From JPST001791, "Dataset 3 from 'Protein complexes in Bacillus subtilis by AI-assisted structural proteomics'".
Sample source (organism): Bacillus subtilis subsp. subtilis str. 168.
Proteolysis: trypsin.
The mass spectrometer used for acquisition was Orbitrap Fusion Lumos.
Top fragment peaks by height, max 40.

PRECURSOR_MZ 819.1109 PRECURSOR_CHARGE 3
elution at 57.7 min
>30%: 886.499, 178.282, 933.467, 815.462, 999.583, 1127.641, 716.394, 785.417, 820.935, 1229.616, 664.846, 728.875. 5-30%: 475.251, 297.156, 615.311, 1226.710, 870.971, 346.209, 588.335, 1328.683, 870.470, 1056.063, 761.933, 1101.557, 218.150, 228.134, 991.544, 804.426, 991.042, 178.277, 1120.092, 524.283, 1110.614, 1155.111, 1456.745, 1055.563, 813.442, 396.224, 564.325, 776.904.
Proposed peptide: KVGYENLEPAQVQLAVQIEQAK (prob. 0.99)
Modified residues: none; Precursor error: -0.4 ppm; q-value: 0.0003; Protein's organism: Bacillus subtilis; Residues the ladder does not order: K1-L7, P9-A10
Fragment annotation: 218.150 y2, 228.134 int. NL, 297.156 int. PAQ, 346.209 y3, 396.224 int. PAQV, 475.251 y4, 524.283 int. PAQVQ, 564.325 y10 2+, 588.335 y5, 615.311 b11 2+, 664.846 b12 2+, 716.394 y6, 728.875 b13 2+, 761.933 y14 2+, 776.904 b14-NH3 2+, 785.417 b14 2+, 804.426 b7, 813.442 p-NH3 3+, 815.462 y7, 820.935 b15 2+, 870.470 b16 2+, 870.971 b16 2+ M+1, 886.499 y8, 933.467 b8, 991.042 b18 2+, 991.544 b18 2+ M+1, 999.583 y9, 1055.563 b19 2+, 1056.063 b19 2+ M+1, 1101.557 b10, 1110.614 y10-NH3, 1127.641 y10, 1155.111 b21 2+, 1226.710 y11, 1229.616 b11, 1328.683 b12, 1456.745 b13